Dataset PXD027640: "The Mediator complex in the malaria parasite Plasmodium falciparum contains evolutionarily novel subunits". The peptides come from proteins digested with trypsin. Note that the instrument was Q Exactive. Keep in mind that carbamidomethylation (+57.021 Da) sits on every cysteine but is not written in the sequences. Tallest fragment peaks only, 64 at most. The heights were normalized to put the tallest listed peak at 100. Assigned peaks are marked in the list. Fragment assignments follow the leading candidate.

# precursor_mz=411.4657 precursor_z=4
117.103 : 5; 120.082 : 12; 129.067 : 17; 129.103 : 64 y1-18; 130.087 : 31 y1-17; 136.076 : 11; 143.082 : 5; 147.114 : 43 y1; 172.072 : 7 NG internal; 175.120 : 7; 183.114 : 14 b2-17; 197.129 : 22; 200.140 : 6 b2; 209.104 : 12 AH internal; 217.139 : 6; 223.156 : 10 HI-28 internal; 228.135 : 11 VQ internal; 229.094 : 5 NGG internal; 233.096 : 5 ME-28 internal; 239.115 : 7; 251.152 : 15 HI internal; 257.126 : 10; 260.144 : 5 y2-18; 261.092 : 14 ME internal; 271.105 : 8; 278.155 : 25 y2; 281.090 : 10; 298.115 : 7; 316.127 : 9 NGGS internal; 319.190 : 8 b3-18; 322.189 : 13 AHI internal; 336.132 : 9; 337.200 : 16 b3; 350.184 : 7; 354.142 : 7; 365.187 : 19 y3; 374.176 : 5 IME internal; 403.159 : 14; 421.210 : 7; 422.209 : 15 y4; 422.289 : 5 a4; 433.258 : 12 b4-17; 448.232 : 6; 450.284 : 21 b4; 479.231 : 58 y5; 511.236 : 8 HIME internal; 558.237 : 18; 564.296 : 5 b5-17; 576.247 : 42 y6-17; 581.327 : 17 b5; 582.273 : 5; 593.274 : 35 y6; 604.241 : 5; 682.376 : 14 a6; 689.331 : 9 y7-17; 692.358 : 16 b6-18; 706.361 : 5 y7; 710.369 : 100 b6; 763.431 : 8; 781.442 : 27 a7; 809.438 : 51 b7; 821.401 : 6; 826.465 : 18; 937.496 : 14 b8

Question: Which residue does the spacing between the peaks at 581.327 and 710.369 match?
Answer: For a gap of 129.042, the match is glutamate (E), with residue mass 129.043.

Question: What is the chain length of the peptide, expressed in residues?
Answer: Residue count: 15.

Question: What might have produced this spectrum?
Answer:
* KAHIMEVQINGGSMK - 0.99